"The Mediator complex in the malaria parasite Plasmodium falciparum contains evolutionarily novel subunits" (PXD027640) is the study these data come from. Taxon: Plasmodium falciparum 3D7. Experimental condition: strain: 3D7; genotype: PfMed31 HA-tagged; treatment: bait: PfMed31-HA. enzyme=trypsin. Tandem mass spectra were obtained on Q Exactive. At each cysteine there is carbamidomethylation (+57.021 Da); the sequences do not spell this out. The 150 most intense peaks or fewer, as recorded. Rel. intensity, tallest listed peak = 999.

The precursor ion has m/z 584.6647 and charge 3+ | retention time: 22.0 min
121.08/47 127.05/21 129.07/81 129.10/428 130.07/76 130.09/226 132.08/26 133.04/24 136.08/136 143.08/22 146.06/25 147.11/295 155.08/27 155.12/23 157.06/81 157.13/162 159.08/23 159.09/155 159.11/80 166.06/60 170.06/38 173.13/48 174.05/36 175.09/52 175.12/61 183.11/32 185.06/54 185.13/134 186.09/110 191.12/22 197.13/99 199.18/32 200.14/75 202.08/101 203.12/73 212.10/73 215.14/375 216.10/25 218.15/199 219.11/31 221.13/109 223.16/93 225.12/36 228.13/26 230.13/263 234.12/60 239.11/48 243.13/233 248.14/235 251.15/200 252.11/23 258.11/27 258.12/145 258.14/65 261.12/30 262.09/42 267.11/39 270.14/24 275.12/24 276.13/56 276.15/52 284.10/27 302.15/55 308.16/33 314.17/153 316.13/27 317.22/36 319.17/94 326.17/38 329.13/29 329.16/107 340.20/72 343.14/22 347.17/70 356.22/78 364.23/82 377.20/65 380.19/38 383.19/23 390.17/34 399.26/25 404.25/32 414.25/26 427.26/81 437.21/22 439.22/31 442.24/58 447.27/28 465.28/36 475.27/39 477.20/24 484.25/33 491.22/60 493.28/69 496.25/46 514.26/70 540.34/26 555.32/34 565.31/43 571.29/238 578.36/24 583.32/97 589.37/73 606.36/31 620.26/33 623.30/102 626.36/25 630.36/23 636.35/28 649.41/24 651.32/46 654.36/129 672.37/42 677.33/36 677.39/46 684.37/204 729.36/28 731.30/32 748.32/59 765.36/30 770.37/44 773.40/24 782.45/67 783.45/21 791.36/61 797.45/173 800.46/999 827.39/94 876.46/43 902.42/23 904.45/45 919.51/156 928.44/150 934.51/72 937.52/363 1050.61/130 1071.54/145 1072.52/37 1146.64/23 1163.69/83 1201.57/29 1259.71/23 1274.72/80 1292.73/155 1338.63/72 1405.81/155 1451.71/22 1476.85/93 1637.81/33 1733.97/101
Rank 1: QFALEILHPNKGSVAK
Chance of being right: 99%
Next best: nothing close
Mods: none; Theoretical neutral mass: 1750.9730 Da; Explained intensity: 59%; Backbone bonds with an ion: 12 of 15; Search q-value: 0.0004; From protein: 40S ribosomal protein S24 (PF3D7_0519400, Q8I3R6); Species: Plasmodium falciparum
Peak assignments: 147.11 [y1+] | 218.15 [y2+] | 317.22 [y3+] | 159.11 [y3++] | 404.25 [y4+] | 589.37 [y6+] | 800.46 [y8+] | 937.52 [y9+] | 1050.61 [y10+] | 1163.69 [y11+] | 1292.73 [y12+] | 1405.81 [y13+] | 1476.85 [y14+] | 276.13 [b2+] | 347.17 [b3+] | 129.10 [y1-H2O+] | 130.09 [y1-NH3+] | 200.14 [y2-H2O+] | 782.45 [y8-H2O+] | 919.51 [y9-H2O+] | 1274.72 [y12-H2O+] | 258.12 [b2-H2O+] | 329.16 [b3-H2O+] | 442.24 [b4-H2O+] | 571.29 [b5-H2O+] | 684.37 [b6-H2O+] | 797.45 [b7-H2O+] | 934.51 [b8-H2O+] | 248.14 [a2+] | 319.17 [a3+] | 157.13 [internal AL-CO] | 185.13 [internal AL] | 191.12 [internal FA-CO] | 212.10 [internal PN] | 215.14 [internal LE-CO] | 219.11 [internal FA] | 223.16 [internal LH-CO] | 225.12 [internal LE-H2O] | 243.13 [internal LE] | 251.15 [internal LH] | 258.14 [internal SVA] | 314.17 [internal ALE] | 340.20 [internal PNK] | 356.22 [internal LEI] | 364.23 [internal ILH] | 427.26 [internal ALEI] | 484.25 [internal PNKGS] | 493.28 [internal EILH] | 583.32 [internal PNKGSV]